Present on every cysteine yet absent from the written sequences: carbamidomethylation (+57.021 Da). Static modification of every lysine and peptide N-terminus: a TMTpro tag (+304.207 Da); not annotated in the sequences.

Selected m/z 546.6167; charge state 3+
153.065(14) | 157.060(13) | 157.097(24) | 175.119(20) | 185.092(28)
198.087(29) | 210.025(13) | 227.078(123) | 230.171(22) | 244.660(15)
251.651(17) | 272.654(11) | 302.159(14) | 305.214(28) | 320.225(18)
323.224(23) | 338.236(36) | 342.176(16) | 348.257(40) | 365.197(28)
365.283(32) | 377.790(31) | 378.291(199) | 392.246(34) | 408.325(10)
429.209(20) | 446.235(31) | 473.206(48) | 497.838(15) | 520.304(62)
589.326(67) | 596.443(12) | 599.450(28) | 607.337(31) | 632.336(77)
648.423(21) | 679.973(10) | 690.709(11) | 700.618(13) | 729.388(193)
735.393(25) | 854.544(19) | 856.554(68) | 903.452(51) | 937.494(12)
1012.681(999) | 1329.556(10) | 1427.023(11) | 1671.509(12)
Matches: {"SQSQSSPSVSPSR": "confident, 99%"}
PTMs: only the fixed ones
Formula: C60[13C]7H113N19[15N]2O26
Calculated mass: 1636.8341 Da
Mass error: -3.6 ppm
Intensity explained: 25%
Protein: RB binding protein 6, ubiquitin ligase (Rbbp6, A0ABK0LEQ4)
Residues: 1727-1739
Taxon: Rattus norvegicus
Peaks accounted for:
175.119 → y_1
305.214 → cleaved tag
342.176 → y_3-17
365.197 → y_7^2
392.246 → b_1
429.209 → y_4-17
446.235 → y_4
520.304 → b_2
589.326 → b_3-18
607.337 → b_3
632.336 → y_6
729.388 → y_7
735.393 → b_4
903.452 → y_9

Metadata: Biological source: Rattus norvegicus. Sample details: material: primary neurons. Digestion of the proteins employed trypsin. These spectra were measured on Orbitrap Exploris 480. Note that fragments of known charge are reported as if singly charged.